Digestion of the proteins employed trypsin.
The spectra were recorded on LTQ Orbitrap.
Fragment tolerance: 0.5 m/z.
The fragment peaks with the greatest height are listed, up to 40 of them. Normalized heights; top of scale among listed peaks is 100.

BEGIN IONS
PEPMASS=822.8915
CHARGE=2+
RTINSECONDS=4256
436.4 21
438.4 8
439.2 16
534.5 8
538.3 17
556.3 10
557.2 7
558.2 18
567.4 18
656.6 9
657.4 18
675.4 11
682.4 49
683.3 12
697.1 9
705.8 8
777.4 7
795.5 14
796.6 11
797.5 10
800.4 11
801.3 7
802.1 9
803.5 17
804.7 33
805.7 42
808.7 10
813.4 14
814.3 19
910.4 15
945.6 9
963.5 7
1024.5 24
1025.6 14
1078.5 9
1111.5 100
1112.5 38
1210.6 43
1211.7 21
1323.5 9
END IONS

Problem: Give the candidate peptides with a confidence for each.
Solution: FSSIVSNDIDMNFR 99%

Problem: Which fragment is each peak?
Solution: y3 436.4, b5 534.5, y9++ 556.3, y4 567.4, y5 682.4, y5 isotope 683.3, y12-H2O++ 697.1, y12++ 705.8, y6-H2O 777.4, y6 795.5, y7 910.4, b9-H2O 945.6, b9 963.5, y8 1024.5, y8 isotope 1025.6, b10 1078.5, y9 1111.5, y9 isotope 1112.5, y10 1210.6, y10 isotope 1211.7

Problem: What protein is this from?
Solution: Vacuolar transporter chaperone complex subunit 2 (VTC2, P43585), residues 191 to 204.